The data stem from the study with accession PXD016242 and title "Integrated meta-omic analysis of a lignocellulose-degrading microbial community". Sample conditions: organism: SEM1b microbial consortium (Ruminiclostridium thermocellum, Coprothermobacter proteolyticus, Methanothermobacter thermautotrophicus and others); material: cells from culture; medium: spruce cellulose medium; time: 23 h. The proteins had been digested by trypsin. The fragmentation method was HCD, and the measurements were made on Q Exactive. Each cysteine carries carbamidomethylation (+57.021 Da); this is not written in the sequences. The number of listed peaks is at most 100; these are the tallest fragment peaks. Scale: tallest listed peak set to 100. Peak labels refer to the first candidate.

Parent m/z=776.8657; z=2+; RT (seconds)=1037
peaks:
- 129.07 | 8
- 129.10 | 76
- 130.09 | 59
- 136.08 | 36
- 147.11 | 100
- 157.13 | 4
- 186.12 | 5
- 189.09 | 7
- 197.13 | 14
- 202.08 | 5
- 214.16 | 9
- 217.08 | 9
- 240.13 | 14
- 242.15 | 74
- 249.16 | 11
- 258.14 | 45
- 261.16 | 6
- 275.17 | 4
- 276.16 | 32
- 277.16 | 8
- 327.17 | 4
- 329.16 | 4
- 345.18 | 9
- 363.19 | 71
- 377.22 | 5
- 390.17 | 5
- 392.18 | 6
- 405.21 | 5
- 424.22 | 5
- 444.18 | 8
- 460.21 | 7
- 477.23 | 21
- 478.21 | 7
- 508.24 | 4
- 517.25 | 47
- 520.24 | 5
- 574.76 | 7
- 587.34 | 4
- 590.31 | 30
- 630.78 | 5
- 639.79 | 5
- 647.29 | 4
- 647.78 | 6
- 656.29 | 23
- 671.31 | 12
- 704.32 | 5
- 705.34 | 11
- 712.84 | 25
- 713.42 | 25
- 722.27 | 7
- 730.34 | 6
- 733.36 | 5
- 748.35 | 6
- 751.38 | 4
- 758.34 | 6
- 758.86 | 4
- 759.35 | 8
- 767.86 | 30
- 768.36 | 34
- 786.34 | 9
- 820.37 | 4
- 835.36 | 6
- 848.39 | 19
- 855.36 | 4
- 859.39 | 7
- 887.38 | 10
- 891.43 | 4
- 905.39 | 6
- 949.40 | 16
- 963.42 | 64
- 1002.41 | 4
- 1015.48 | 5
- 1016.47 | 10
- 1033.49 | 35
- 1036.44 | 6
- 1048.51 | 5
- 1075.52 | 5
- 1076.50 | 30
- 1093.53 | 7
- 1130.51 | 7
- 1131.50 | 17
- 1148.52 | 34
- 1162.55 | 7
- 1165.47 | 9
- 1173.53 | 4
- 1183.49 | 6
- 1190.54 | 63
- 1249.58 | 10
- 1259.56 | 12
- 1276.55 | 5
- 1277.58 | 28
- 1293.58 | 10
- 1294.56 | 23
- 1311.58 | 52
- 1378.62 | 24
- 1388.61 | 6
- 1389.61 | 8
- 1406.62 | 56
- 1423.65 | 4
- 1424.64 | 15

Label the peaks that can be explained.
129.07 is b2, 129.10 is y1-H2O, 130.09 is y1-NH3, 136.08 is immonium Y, 147.11 is y1, 189.09 is SE-CO internal, 202.08 is NS internal, 214.16 is a3, 217.08 is SE internal, 242.15 is b3, 249.16 is IY-CO internal, 258.14 is y2-H2O, 276.16 is y2, 277.16 is IY internal, 329.16 is DGR internal, 345.18 is y3-H2O, 363.19 is y3, 377.22 is a4, 392.18 is IYD internal, 405.21 is b4, 444.18 is DGRD internal, 460.21 is y4-NH3, 477.23 is y4, 508.24 is y9-H2O^2+, 517.25 is y9^2+, 520.24 is b5, 574.76 is y10^2+, 590.31 is y5, 630.78 is b12-NH3^2+, 647.29 is y11-H2O^2+, 647.78 is y11-NH3^2+, 656.29 is y11^2+, 704.32 is y12-NH3^2+, 705.34 is y6, 712.84 is y12^2+, 733.36 is b7, 748.35 is y13^2+, 767.86 is parent-H2O^2+, 768.36 is parent-NH3^2+, 820.37 is y7, 848.39 is b8, 963.42 is b9, 1015.48 is y9-H2O, 1016.47 is y9-NH3, 1033.49 is y9, 1048.51 is a10, 1076.50 is b10, 1130.51 is y10-H2O, 1131.50 is y10-NH3, 1148.52 is y10, 1162.55 is a11, 1190.54 is b11, 1249.58 is a12, 1259.56 is b12-H2O, 1277.58 is b12, 1293.58 is y11-H2O, 1294.56 is y11-NH3, 1311.58 is y11, 1378.62 is a13, 1388.61 is b13-H2O, 1389.61 is b13-H2O 13C, 1406.62 is b13

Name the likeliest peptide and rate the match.
GAIYDGRDN[+0.9840]LNSEK (99%)

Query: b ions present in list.
b2, b3, b4, b5, b7, b8, b9, b10, b11, b12 and b13.